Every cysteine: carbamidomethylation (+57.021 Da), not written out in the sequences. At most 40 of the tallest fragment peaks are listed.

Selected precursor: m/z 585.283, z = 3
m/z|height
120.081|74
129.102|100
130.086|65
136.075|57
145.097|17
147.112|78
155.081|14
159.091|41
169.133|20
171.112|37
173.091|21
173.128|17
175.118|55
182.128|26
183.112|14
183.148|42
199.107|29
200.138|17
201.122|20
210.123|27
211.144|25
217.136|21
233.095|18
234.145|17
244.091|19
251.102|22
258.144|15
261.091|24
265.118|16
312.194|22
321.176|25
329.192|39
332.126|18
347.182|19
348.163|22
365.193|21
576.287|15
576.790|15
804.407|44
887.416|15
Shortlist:
1. TPLMEAAEN(deam)NHLDAVK | very low
2. TPLMEAAENN(deam)HLDAVK | very low
Precursor neutral mass: 1752.827 Da
Annotated peaks, assuming the first: 129.102 -> y1-H2O, 147.112 -> y1, 130.086 -> y1-NH3, 171.112 -> a2, 199.107 -> b2, 312.194 -> b3

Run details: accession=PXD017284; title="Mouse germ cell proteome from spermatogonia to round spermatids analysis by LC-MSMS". In terms of species, the sample is from Mus musculus. Recorded for this sample: material: male germ cells; fraction: fraction 1. Digestion enzyme: trypsin. Acquisition: HCD on Q Exactive HF.